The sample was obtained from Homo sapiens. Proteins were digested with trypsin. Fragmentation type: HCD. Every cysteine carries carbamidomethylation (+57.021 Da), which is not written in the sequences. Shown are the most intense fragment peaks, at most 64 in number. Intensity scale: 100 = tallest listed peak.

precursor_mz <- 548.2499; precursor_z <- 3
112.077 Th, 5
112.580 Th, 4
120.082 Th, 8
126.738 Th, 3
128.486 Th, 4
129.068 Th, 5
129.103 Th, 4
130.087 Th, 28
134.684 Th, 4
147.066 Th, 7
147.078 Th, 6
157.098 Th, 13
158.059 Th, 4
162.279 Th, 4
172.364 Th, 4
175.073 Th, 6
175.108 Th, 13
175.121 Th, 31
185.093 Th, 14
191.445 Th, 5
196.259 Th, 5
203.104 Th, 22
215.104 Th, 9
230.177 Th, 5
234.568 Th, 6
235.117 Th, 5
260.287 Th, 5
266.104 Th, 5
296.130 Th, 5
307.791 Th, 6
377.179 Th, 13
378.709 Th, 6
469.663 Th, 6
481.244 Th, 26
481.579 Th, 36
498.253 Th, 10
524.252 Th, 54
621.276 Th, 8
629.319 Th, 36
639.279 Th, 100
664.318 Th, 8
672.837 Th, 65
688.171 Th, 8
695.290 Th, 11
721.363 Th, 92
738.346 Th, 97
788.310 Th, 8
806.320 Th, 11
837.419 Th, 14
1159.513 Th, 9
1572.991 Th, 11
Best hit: SSGSETEQVVDFSDR [0.99]
Modified residues: none; Molecular formula: C66H103N19O30; Mass error: +9.8 ppm; Bond coverage: 7 of 14; From protein: Histone acetyltransferase KAT7 (KAT7, O95251); Location: 99-113; Protein's organism: Homo sapiens; Observed mass: 1641.728 Da; Order not shown by the fragments: G3-Q8, S13-D14
Interpreted peaks: 120.082 -> imm(F), 147.078 -> a2, 175.073 -> b2, 175.121 -> y1, 215.104 -> internal VD, 377.179 -> y3, 524.252 -> y4, 621.276 -> y5-H2O, 639.279 -> y5, 738.346 -> y6, 788.310 -> b8-H2O, 806.320 -> b8, 837.419 -> y7